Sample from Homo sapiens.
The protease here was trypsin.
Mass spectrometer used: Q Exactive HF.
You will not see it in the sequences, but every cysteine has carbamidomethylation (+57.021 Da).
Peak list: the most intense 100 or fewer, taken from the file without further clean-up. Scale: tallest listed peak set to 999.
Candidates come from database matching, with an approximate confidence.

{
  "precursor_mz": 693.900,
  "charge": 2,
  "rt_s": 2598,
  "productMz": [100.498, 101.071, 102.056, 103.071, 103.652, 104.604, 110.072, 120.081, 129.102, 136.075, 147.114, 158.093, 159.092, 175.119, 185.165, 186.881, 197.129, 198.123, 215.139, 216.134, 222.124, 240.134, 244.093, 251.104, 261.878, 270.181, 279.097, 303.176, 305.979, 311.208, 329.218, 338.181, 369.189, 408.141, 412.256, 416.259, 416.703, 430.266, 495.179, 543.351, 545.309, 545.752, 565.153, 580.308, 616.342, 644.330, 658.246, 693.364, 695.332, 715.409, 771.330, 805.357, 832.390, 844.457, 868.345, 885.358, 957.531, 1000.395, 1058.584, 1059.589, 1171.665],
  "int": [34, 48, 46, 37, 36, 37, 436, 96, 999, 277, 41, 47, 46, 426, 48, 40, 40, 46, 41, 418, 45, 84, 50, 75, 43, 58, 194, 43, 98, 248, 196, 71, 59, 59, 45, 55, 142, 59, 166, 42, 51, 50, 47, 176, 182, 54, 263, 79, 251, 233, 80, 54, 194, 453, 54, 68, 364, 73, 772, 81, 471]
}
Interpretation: SKLTIEVAELQR (99%)
Formula: C60H107N17O20
Monoisotopic mass: 1385.7878 Da
Explained intensity: 48%
Bonds covered: 10 of 11
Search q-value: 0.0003
Measured neutral mass: 1385.785 Da
Order not fixed by the main ion series: S1-K2
What each peak is: imm Q = 101.071 | imm E = 102.056 | y1-NH3 = 158.093 | y1 = 175.119 | int. LT-H2O = 197.129 | b2-H2O = 198.123 | int. LT = 215.139 | b2 = 216.134 | y2 = 303.176 | b3-H2O = 311.208 | b3 = 329.218 | b4-H2O = 412.256 | y3 = 416.259 | b4 = 430.266 | b5 = 543.351 | y4 = 545.309 | y5 = 616.342 | y6 = 715.409 | y7 = 844.457 | y8 = 957.531 | y9 = 1058.584 | y9 iso1 = 1059.589 | y10 = 1171.665